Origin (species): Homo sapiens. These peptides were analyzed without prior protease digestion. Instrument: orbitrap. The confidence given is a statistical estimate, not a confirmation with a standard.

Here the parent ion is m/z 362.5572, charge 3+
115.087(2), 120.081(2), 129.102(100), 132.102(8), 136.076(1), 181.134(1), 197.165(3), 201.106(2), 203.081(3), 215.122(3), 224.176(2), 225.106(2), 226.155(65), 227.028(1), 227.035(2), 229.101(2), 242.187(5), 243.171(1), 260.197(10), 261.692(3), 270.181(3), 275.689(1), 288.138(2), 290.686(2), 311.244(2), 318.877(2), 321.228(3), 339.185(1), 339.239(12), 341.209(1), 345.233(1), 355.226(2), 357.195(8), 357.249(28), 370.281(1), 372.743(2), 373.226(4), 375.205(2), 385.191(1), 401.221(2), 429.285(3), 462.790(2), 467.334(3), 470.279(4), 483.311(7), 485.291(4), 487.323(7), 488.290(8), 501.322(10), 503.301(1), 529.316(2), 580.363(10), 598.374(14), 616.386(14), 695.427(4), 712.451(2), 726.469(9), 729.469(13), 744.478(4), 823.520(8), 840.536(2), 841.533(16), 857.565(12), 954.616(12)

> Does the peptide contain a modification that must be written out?
None.

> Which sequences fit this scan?
  MPKIKMPKI (prob. 99%)

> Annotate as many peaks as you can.
357.249: y3 | 598.374: b5 | 616.386: y5 | 729.469: y6 | 339.239: y3-H2O | 857.565: y7 | 954.616: y8 | 501.322: internal KIKM | 580.363: b5-H2O | 260.197: y2 | 357.195: b3 | 132.102: y1 | 488.290: y4 | 242.187: y2-H2O | 470.279: b4 | 373.226: internal IKM | 485.291: internal KMPK | 695.427: internal PKIKMP | 467.334: internal PKIK | 429.285: y7(2+) | 290.686: b5-H2O(2+) | 201.106: a2 | 229.101: b2 | 318.877: y8(3+) | 840.536: y7-NH3 | 370.281: internal KIK | 339.185: b3-H2O | 243.171: y2-NH3